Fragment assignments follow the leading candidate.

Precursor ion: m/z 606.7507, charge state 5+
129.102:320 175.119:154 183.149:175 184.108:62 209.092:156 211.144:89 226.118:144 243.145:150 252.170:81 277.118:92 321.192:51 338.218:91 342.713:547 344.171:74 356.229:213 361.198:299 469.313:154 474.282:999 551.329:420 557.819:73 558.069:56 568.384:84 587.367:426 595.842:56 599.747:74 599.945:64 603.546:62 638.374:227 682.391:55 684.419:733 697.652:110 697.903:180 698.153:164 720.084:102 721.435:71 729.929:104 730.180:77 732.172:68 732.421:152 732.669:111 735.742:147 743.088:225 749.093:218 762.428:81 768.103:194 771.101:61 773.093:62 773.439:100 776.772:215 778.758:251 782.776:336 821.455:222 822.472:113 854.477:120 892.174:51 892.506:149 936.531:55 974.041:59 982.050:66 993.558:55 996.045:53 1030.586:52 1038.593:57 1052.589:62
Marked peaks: 175.119 y(1), 361.198 y(2), 474.282 y(3), 587.367 y(4), 684.419 y(5), 342.713 y(5)²⁺, 638.374 y(17)³⁺, 735.742 y(19)³⁺, 778.758 y(20)³⁺, 821.455 y(21)³⁺, 854.477 y(22)³⁺, 892.174 y(23)³⁺, 243.145 b(2), 356.229 b(3), 469.313 b(4), 568.384 b(5), 682.391 b(18)³⁺, 720.084 b(19)³⁺, 749.093 b(20)³⁺, 782.776 b(21)³⁺, 344.171 y(2)-NH3, 226.118 b(2)-NH3, 338.218 b(3)-H2O, 183.149 int PI-CO, 211.144 int PI, 892.506 y(23)³⁺ iso1
Proposed peptide: NKLIVKEYEVRSSGRVVSLSTPIIWR
Reliability: very strong
Monoisotopic mass: 3028.7186 Da | Mass error: -0.5 ppm | Matched intensity: 60% | Bonds covered: 15 of 25 | Protein match: Testis-specific Y-encoded-like protein 1 (TSPYL1, Q9H0U9) | Protein positions: 333-358 | Measured neutral mass: 3028.717 Da

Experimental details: Species of origin: Homo sapiens. Digest: trypsin. MS/MS fragmentation: HCD.